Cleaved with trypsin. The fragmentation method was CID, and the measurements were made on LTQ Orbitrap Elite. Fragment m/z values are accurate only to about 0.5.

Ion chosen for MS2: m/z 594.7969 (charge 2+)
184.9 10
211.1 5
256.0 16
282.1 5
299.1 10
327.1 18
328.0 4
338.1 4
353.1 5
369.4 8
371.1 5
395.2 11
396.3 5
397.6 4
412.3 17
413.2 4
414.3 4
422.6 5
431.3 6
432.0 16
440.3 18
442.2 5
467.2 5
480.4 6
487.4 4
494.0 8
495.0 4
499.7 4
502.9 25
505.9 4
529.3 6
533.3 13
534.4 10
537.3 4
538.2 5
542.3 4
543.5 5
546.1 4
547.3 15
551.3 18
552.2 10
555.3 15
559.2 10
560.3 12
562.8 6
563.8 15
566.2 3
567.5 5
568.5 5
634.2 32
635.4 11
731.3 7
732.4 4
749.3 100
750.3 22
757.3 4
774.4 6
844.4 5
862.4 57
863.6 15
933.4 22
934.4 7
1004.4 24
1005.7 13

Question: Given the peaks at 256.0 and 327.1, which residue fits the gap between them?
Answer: The peaks are 71.1 apart, matching alanine (A) with residue mass 71.0.

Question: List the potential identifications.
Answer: LAAALDSDEQR
Probability correct: 99%
Close rivals: none found

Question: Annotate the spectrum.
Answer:
m/z 256.0: b3
m/z 327.1: b4
m/z 412.3: a5
m/z 432.0: y7++ or y3
m/z 440.3: b5
m/z 467.2: y8++
m/z 502.9: y9++
m/z 537.3: b6-H2O
m/z 547.3: y4
m/z 555.3: b6
m/z 634.2: y5
m/z 635.4: y5 13C
m/z 731.3: y6-H2O
m/z 732.4: y6-H2O 13C
m/z 749.3: y6
m/z 750.3: y6 13C
m/z 757.3: b8
m/z 844.4: y7-H2O
m/z 862.4: y7
m/z 933.4: y8
m/z 934.4: y8 13C
m/z 1004.4: y9

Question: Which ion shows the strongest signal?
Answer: The peak at m/z 749.3 belongs to y6, i.e. the last 6 residues (DSDEQR), charge 1+.

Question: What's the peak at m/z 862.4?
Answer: m/z 862.4 is identified as y7, representing the last 7 residues (LDSDEQR), charge 1+.

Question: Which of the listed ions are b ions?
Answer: b3, b4, b5, b6 and b8.